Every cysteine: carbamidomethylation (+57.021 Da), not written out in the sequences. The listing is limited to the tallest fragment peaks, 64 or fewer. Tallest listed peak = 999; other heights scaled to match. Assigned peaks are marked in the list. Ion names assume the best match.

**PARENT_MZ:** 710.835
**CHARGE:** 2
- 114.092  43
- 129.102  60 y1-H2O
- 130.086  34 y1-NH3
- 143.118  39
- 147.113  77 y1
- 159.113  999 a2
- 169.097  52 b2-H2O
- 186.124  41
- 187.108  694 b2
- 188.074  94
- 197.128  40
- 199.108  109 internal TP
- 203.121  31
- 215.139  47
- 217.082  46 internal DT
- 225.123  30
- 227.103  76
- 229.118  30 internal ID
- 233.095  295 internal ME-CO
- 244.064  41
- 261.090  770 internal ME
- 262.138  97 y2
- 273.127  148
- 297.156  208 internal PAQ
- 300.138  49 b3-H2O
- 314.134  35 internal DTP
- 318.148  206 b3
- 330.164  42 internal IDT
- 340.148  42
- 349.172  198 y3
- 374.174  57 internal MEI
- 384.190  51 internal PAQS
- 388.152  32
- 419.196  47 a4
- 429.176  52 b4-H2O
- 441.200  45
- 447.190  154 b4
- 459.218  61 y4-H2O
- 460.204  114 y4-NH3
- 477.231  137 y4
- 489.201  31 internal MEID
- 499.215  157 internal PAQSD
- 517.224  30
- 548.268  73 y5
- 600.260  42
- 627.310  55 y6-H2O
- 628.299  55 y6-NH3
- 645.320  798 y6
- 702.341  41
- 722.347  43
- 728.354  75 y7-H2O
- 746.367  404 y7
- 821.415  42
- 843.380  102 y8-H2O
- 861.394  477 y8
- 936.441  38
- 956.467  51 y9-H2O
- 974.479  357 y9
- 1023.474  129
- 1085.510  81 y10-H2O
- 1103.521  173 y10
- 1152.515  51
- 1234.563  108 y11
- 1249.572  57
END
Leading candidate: SVMEIDTPAQSDK
Confidence: 0.99
Alternatives: none found
PTMs: none | Formula: C58H97N15O24S | Share of listed intensity explained: 86% | Taxon: Spodoptera frugiperda | Stretches of unproven order: S1-V2

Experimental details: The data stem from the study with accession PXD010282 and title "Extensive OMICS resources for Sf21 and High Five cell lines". Organisms in this study: Spodoptera frugiperda and Trichoplusia ni. Sample conditions: strain: Sf21; material: cells; extract: tryptic peptides, high pH reversed-phase prefractionated; method: MaxQuant Andromeda peak list, HCD FTMS. enzyme=trypsin. Fragment peaks have been charge-reduced to 1+ wherever their charge could be determined.